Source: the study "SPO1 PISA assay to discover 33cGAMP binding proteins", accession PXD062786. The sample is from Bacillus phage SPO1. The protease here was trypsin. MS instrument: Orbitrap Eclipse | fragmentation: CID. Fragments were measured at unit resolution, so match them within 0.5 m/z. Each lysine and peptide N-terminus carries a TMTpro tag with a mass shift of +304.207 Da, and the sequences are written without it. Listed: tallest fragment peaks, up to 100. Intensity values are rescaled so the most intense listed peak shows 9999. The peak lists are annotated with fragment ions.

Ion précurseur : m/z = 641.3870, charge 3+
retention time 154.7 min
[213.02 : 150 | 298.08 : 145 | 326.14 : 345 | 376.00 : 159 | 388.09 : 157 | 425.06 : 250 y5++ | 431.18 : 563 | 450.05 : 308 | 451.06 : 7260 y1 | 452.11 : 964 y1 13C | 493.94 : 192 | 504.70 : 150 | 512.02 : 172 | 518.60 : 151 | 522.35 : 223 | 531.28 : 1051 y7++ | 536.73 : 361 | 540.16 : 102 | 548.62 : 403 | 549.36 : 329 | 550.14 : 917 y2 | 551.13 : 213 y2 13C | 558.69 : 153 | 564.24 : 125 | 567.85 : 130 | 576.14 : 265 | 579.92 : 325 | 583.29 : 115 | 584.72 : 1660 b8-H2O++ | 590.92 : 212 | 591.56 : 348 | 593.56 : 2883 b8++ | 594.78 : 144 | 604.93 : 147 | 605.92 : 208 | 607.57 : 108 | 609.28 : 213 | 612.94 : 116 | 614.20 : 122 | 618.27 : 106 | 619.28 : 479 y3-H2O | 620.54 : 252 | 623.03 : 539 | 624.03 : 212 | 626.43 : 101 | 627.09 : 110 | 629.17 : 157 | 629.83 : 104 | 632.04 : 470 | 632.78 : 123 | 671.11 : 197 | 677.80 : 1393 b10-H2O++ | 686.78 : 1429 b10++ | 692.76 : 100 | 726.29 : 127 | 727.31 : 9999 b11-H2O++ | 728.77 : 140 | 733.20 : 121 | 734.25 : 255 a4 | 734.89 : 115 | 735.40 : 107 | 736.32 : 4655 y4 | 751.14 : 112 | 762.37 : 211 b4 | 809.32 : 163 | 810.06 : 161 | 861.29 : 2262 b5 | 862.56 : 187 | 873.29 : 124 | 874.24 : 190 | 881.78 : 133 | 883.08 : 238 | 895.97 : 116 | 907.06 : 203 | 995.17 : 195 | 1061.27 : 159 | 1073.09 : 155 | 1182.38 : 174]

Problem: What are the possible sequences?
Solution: ELTNVPDIVSVK, probability 0.90

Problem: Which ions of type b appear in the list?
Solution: b4, b5, b8 and b10.

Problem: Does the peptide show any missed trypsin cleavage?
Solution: Zero missed sites.